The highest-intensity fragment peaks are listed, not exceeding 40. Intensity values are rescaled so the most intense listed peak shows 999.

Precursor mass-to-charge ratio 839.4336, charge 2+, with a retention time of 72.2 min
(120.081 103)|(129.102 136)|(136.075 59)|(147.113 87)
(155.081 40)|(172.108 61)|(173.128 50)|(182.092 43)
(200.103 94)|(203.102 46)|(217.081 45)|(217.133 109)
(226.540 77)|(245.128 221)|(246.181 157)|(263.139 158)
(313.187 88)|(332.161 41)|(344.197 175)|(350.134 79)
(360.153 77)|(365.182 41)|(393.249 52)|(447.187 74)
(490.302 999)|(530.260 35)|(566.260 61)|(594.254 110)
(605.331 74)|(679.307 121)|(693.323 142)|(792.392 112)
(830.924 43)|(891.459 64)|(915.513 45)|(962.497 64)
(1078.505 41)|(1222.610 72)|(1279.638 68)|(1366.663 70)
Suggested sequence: SETSTGTVIDLENIAK
Posterior probability: 0.60
Alternatives: nothing close
Peak assignments: y1 +K = 147.113, y8 = 915.513, b2 +SE = 217.081, y1-H2O = 129.102, precursor-NH3^2 = 830.924

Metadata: Sample from Fervidobacterium pennivorans DSM 9078. Experimental condition: strain: DSM 9078; genome: CP003260. Enzyme used for proteolysis: trypsin. MS/MS acquired on Orbitrap Exploris 480.